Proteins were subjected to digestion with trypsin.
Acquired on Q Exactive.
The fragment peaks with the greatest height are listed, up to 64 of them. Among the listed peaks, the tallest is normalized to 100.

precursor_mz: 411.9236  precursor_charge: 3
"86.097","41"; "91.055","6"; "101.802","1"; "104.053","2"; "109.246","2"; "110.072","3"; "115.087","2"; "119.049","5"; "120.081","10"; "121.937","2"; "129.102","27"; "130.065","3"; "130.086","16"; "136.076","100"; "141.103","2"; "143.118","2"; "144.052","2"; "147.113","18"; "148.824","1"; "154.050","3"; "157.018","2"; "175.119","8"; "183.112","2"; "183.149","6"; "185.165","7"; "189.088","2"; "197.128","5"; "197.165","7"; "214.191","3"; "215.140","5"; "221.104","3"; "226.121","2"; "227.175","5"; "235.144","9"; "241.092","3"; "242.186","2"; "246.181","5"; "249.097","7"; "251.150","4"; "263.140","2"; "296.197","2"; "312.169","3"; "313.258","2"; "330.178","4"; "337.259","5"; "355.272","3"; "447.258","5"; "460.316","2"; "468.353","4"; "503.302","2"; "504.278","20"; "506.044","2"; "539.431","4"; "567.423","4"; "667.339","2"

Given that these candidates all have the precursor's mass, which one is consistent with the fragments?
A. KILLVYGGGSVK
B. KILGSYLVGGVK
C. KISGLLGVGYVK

Best fit: A

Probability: 0.99
Explained peaks: imm L/I 86.097 | y1-H2O 129.102 | y1-NH3 130.086 | imm Y 136.076 | y1 147.113 | a2 214.191 | int(IL) 227.175 | int(VY-CO) 235.144 | b2 242.186 | y2 246.181 | int(VY) 263.140 | b3-H2O 337.259 | b3 355.272 | y5 447.258 | b4 468.353 | y6 504.278 | a5 539.431 | b5 567.423 | y7 667.339